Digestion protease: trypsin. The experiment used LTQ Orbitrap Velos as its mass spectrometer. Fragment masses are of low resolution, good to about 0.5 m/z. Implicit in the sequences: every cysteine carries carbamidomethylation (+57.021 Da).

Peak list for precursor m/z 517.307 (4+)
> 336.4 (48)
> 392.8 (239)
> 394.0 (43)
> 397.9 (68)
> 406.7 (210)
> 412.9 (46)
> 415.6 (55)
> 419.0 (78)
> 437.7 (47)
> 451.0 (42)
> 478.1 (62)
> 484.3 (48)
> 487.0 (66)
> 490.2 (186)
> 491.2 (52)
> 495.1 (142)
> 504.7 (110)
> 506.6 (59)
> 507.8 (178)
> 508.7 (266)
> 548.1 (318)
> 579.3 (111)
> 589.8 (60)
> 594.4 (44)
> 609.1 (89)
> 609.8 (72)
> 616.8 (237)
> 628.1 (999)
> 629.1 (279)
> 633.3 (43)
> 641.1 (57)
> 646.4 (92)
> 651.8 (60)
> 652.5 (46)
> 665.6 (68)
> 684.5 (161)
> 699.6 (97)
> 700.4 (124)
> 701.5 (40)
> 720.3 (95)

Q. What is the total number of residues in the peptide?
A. Length: 18 residues.

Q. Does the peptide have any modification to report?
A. Modifications to report: none.

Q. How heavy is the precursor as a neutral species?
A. The expression (m/z − 1.00728) × 4 evaluates to 2065.199 Da.

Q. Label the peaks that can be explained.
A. 406.7 b7(2+) | 484.3 b4 | 504.7 y9(2+) | 548.1 y10(2+) | 628.1 y11(2+) | 684.5 y6 or y12(2+) | 699.6 b6

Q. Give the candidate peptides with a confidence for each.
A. IKELTNICSPIISKPKPK [99%]

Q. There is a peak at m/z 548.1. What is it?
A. The peak at m/z 548.1 belongs to y10(2+), i.e. the last 10 residues (SPIISKPKPK), charge 2+.

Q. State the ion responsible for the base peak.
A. m/z 628.1 is y11(2+): the last 11 residues (CSPIISKPKPK), charge 2+.

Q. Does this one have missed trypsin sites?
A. The number of missed sites is 1: after K2.

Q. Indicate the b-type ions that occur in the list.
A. b4, b6 and b7.